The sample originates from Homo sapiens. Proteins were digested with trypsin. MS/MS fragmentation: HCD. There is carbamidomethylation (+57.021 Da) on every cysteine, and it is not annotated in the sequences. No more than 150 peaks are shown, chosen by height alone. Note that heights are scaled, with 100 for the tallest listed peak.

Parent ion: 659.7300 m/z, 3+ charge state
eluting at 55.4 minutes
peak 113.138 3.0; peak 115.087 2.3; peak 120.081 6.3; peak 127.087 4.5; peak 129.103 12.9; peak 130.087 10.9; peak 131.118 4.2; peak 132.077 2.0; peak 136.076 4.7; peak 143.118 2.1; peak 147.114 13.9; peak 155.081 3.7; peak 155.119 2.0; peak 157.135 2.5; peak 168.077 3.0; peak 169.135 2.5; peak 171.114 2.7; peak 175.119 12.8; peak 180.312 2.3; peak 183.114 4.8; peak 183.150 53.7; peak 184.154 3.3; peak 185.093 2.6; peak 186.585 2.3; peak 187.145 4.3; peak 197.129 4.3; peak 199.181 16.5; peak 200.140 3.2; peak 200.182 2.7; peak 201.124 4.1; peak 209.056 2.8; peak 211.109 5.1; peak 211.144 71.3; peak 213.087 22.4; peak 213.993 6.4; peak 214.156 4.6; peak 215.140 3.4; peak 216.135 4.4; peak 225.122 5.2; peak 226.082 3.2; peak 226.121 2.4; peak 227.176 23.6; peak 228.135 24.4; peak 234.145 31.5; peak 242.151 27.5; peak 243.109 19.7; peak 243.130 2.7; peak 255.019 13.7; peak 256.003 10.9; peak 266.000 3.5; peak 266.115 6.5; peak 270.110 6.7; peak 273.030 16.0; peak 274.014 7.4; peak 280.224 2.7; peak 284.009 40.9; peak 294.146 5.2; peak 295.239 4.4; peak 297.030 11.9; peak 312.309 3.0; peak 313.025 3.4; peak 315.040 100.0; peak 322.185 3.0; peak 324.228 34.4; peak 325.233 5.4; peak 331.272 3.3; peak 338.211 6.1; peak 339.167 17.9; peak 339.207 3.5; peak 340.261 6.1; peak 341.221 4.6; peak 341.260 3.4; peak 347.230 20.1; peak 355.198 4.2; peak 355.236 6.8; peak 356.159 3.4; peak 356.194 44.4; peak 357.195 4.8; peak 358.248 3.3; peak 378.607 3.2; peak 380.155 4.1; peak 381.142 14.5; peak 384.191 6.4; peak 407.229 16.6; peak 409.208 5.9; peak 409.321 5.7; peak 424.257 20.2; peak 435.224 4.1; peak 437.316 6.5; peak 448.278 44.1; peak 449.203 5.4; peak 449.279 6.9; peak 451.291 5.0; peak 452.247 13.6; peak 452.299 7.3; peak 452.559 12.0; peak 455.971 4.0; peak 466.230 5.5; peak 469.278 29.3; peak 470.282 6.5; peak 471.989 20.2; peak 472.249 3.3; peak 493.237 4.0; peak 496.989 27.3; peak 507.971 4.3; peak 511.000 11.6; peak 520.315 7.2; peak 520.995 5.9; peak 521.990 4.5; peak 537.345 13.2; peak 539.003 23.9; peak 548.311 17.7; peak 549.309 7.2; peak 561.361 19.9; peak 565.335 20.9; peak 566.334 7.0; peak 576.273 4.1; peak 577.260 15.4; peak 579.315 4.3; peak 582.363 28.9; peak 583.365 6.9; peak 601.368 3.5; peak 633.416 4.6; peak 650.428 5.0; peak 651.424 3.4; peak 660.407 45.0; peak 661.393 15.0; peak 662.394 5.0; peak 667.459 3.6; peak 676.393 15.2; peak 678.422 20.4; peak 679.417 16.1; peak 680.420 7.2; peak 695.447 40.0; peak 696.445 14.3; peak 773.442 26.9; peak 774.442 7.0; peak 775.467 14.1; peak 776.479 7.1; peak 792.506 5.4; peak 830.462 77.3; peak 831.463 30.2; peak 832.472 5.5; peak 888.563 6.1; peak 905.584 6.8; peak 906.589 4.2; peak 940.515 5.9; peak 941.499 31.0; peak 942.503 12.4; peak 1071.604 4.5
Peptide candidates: {"LNQLLLPLLQGPDITLSK at M+1": "90%"}
Modifications: none; Formula: C91H158N22O26; Intensity explained: 43%; Bonds covered: 15 of 17; Organism: Homo sapiens
Assignments: 830.462 = y8, 356.194 = b3, 448.278 = y4, 695.447 = b6, 324.228 = LLP internal, 234.145 = y2, 941.499 = y9-NH3, 831.463 = y8 isotope, 469.278 = b4, 582.363 = b5, 773.442 = y7, 228.135 = b2, 565.335 = b5-NH3, 678.422 = b6-NH3, 347.230 = y3, 561.361 = y5, 339.167 = b3-NH3, 676.393 = y6, 696.445 = b6 isotope, 775.467 = b7-NH3, 147.114 = y1, 452.247 = b4-NH3, 129.103 = y1-H2O, 942.503 = y9-NH3 isotope, 130.087 = y1-NH3, 774.442 = y7 isotope, 566.334 = b5-NH3 isotope, 449.279 = y4 isotope, 583.365 = b5 isotope, 355.236 = QLL internal, 905.584 = b8, 270.110 = GPD internal, 437.316 = LLLP internal, 470.282 = b4 isotope, 340.261 = LLL internal, 888.563 = b8-NH3, 940.515 = y9-H2O, 832.472 = y8 2nd isotope, 325.233 = LLP internal isotope, 792.506 = b7, 211.109 = b2-NH3, 357.195 = b3 isotope, 1071.604 = y10, 216.135 = y2-H2O, 906.589 = b8 isotope, 200.140 = a2